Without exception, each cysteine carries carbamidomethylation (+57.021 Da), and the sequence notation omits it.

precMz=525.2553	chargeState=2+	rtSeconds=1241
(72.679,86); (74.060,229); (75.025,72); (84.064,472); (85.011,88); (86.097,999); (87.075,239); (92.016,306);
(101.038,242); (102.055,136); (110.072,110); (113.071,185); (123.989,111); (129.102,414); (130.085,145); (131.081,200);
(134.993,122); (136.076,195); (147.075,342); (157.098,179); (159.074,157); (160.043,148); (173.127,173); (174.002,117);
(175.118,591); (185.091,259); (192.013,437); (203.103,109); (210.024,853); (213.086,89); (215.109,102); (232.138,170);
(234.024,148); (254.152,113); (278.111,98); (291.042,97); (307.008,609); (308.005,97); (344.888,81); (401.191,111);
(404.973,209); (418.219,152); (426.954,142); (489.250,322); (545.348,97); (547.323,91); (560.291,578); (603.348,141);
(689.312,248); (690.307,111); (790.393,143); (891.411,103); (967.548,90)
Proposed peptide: ASTTEAAWGR
Probability: 0.99
Also possible: n/a
Formula: C44H68N14O16
Calculated mass: 1048.4938 Da
Bond coverage: 7 of 9
Organism: Mus musculus
Measured neutral mass: 1048.496 Da
What each peak is:
175.12	y1
560.29	y5
489.25	y4
74.06	immonium T
131.08	a2
232.14	y2
159.07	b2
418.22	y3
790.39	y7
102.06	immonium E
401.19	y3-NH3
891.41	y8
215.11	y2-NH3

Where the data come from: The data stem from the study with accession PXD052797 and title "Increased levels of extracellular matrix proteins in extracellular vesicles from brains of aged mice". The sample was sourced from Mus musculus. Hemibrains collagenase-digested, differential centrifugation, sucrose gradient ultracentrifugation (EV fraction 2); 5 µg protein SDS-PAGE, three gel fractions per lane, trypsin digestion; LC-MS/MS on Q Exactive HF-X; spectral counting. Conditions of this sample: strain: C57BL/6J; material: brain extracellular vesicles. The digesting enzyme was trypsin.